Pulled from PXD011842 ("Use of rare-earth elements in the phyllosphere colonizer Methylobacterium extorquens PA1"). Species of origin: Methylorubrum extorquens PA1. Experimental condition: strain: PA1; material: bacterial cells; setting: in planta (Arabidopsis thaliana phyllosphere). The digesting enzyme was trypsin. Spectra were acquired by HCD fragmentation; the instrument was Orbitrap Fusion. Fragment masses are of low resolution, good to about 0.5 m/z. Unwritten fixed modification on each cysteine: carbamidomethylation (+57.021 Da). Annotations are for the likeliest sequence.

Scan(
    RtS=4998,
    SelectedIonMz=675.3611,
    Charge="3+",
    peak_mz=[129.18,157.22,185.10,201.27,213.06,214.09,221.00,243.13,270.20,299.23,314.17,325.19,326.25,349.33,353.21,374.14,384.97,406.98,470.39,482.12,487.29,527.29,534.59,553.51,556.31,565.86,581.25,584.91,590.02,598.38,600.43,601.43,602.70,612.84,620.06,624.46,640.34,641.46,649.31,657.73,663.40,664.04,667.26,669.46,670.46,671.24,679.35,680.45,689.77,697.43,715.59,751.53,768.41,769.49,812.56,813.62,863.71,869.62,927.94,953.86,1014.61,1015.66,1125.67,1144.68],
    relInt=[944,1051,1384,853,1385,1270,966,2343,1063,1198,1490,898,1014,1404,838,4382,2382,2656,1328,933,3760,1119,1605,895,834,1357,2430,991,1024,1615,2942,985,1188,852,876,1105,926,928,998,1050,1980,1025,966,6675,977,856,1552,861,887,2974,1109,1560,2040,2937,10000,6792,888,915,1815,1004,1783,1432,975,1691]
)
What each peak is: 374.14 -> y4; 487.29 -> y5 +I; 600.43 -> y6 +L; 715.59 -> y7 +D; 812.56 -> y8 +P; 406.98 -> y8^2; 1014.61 -> y10 +SD; 863.71 -> y17^2; 299.23 -> b3 +QLG; 598.38 -> b6 +AEV; 697.43 -> b7 +V; 768.41 -> b8 +A; 769.49 -> b15^2; 353.21 -> b4-NH3; 669.46 -> precursor-H2O^3; 601.43 -> y6 13C; 813.62 -> y8 13C; 1015.66 -> y10 13C
Call: QLGAEVVALESDPDLIGAAR, secure
Calculated mass: 2023.0586 Da
Bond coverage: 10 of 19
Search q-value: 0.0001
Measured neutral mass: 2023.061 Da
Order taken from the database: Q1-G3, A4-V6, L9-E10, S11-D12, G17-R20